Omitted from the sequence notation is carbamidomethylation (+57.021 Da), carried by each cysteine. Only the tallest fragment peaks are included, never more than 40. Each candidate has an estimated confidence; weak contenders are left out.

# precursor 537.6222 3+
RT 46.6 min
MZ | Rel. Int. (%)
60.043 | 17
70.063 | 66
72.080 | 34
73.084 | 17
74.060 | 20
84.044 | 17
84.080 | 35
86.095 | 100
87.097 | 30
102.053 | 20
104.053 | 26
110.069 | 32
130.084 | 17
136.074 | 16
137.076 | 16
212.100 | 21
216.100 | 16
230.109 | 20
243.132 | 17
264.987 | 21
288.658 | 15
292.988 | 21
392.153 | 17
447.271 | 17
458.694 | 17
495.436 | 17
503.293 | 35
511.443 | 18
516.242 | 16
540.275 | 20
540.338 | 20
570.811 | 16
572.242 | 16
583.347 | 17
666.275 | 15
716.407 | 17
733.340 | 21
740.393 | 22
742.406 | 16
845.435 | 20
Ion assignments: 72.080 immonium V, 74.060 immonium T, 84.044 immonium E-18, 86.095 immonium L/I, 136.074 immonium Y, 216.100 internal TGG, 540.275 b6-18, 740.393 y6, 742.406 b8
Rank 1: ITGGQTAIETTYVTR
Confidence in the match: 0.60
Also possible: another sequence or form, probability 0.40

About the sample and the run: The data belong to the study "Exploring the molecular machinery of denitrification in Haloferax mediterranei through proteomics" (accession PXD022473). Sample from Haloferax mediterranei ATCC 33500. Sample details: strain: R-4 (ATCC 33500); material: membrane fraction (detergent micelles); genotype: wild type; treatment: anaerobic with 50 mM nitrate (denitrifying); time: 6 days anaerobic incubation; medium: 20% salt water with 0.5% yeast extract; extract: Triton X-100 solubilised membrane proteins; method: reversed-phase peptide LC, positive ESI QTOF, Auto MS/MS. The peptides result from digestion with trypsin. Ions fragmented via CID.